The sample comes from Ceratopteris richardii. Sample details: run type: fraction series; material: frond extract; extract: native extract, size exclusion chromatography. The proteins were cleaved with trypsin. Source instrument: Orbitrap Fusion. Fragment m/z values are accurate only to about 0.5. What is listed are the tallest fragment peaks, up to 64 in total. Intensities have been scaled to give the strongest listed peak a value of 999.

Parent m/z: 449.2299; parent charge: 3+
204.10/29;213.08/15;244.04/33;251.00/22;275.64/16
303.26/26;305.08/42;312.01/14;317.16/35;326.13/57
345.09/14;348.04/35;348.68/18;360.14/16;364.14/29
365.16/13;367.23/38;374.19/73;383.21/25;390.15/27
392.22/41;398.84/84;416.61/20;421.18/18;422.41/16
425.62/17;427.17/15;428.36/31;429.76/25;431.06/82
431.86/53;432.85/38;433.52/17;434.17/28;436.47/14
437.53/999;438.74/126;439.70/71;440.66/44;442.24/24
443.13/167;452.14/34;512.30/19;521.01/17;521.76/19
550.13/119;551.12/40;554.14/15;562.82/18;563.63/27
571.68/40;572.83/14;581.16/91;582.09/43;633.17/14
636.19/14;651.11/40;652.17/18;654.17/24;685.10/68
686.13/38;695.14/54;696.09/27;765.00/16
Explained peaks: 204.10 = y2 | 251.00 = b2 | 305.08 = y3 | 326.13 = b6++ | 348.04 = y6++ | 364.14 = b3 | 383.21 = b7++ | 398.84 = y7++ | 443.13 = parent-H2O+++ | 452.14 = y4 | 550.13 = b5 | 551.12 = b5 isotope | 571.68 = b10++ | 581.16 = y5 | 582.09 = y5 isotope | 651.11 = b6 | 652.17 = b6 isotope | 695.14 = y6 | 696.09 = y6 isotope
Top candidate: HIIGETNEFTGK (confidence 0.99)
Modifications: none
Chemical formula: C59H92N16O20
Error: +0.4 ppm
Intensity explained: 30%
Cleavages seen: 8 of 11
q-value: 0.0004
Protein: Triosephosphate isomerase, chloroplastic (KP509_23G018900, A0A8T2RXI3)
Position in protein: 158-169
Residues the ladder does not order: H1-I2, G4-E5, G11-K12